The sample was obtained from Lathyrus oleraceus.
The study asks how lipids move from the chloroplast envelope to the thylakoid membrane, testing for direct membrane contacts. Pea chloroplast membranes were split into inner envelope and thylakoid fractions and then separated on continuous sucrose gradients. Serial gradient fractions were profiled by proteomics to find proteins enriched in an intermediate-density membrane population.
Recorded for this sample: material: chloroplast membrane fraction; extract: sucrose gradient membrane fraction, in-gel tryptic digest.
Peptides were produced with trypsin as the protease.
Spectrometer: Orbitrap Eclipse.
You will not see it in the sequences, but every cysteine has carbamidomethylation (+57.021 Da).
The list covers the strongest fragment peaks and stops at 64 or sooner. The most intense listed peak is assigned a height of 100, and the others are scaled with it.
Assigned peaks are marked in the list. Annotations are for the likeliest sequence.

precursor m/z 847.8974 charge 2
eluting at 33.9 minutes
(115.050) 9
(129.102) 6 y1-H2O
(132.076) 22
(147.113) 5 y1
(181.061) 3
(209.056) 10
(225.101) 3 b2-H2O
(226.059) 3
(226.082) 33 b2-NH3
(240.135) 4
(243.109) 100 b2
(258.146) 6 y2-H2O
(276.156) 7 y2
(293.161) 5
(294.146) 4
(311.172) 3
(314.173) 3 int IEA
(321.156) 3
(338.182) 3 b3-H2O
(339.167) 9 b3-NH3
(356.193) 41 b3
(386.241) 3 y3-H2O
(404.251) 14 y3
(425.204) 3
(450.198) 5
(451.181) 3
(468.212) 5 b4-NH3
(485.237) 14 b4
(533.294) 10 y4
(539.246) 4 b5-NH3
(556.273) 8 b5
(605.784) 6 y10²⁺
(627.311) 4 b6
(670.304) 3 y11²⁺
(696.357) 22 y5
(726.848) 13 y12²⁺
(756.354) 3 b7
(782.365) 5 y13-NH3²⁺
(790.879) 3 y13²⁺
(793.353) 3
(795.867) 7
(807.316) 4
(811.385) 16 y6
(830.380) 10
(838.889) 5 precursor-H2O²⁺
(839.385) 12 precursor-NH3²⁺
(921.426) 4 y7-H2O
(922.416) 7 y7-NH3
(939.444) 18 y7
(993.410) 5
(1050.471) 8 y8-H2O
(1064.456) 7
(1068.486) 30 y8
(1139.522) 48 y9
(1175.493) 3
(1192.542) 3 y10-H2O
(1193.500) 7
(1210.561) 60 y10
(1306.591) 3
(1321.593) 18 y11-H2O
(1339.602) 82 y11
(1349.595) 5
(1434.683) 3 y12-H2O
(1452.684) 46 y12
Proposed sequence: NQIEAAEQDYEKEK
Confidence in the match: 0.99
Could also be: none close
Modified residues: none
Precursor error: +0.4 ppm
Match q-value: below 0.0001
Residues whose order the peaks leave open: none